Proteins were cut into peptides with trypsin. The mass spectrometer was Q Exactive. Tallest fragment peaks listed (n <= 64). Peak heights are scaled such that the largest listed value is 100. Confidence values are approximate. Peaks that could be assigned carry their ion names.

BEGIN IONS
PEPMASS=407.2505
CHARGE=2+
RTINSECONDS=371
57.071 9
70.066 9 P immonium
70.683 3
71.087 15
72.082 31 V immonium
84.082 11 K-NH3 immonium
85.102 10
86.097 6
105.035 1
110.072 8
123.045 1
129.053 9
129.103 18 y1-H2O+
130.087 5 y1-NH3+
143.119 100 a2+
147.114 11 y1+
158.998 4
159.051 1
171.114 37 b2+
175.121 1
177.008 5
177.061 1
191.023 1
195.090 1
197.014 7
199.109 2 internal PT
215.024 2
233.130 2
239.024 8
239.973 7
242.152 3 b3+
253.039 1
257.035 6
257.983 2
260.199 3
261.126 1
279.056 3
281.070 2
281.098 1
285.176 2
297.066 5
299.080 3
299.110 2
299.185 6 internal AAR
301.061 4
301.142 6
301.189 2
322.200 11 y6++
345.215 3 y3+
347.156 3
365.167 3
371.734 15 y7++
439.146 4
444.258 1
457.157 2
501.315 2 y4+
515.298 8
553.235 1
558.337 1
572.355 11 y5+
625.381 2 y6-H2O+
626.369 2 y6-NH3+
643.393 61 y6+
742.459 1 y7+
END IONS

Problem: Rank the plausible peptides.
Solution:
1. AVAARPTK (0.99)

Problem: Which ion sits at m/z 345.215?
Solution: The m/z 345.215 peak is y3+, meaning the last 3 residues (PTK), charge 1+.

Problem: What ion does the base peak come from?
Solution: It is a2+ at m/z 143.119: the first 2 residues (AV), charge 1+, minus CO.

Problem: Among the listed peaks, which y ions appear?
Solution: y1, y3, y4, y5, y6 and y7.